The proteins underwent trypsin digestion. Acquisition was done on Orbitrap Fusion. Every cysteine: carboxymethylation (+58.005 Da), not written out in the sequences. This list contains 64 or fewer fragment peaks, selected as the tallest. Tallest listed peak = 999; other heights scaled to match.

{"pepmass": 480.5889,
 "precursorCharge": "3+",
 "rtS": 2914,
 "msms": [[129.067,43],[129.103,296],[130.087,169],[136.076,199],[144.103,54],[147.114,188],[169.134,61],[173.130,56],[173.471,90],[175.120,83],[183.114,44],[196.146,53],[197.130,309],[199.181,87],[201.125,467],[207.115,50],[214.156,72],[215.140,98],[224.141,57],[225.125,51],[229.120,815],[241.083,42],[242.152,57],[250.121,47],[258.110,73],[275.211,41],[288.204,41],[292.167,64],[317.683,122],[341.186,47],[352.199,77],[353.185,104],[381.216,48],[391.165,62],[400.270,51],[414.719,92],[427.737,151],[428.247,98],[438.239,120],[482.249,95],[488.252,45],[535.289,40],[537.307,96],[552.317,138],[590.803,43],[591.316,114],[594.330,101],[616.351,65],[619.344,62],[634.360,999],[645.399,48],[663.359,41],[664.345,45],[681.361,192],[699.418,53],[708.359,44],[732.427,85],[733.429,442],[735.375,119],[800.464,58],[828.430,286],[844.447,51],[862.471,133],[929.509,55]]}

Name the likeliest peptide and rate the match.
QLQEIFENYKK
Estimated probability: 99%

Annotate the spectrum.
129.103 (y1-H2O); 828.430 (y6); 136.076 (imm Y); 681.361 (y5); 147.114 (y1); 130.087 (y1-NH3); 552.317 (y4); 353.185 (b3-NH3); 594.330 (b5-H2O); 414.719 (y6++); 352.199 (b3-H2O); 214.156 (a2); 391.165 (int(FEN)); 224.141 (b2-H2O); 242.152 (b2); 225.125 (b2-NH3); 341.186 (y5++); 590.803 (y9-H2O++); 275.211 (y2); 535.289 (y4-NH3)